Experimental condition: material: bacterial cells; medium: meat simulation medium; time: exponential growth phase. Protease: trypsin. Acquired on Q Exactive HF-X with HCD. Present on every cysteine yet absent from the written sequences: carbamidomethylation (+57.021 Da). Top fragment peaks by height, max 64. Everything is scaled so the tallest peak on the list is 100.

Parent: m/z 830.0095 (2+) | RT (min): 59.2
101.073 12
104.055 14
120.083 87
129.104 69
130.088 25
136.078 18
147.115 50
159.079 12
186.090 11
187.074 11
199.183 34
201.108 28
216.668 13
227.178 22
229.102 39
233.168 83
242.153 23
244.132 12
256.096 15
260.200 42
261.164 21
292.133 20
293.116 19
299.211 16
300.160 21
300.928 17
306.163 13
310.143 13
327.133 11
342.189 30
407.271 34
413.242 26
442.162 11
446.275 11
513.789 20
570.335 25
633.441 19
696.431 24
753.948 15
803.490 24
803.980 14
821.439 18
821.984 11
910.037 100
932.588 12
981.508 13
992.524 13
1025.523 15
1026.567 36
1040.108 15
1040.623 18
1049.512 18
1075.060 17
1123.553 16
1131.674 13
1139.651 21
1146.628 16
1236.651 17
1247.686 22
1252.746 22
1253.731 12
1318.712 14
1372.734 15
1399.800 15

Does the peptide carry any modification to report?
No modification to report.

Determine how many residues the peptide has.
Peptide length = 15 residues.

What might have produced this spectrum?
KGLTQAQLADLLFLK (0.99)

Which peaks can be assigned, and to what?
147.115: y1+
260.200: y2+
407.271: y3+
633.441: y5+
932.588: y8+
1131.674: y10+
299.211: b3+
1026.567: b10+
513.789: b10++
1139.651: b11+
570.335: b11++
1252.746: b12+
1399.800: b13+
129.104: y1-H2O+
130.088: y1-NH3+
300.160: int(LAD)
413.242: int(LADL)
101.073: imm. Q
120.083: imm. F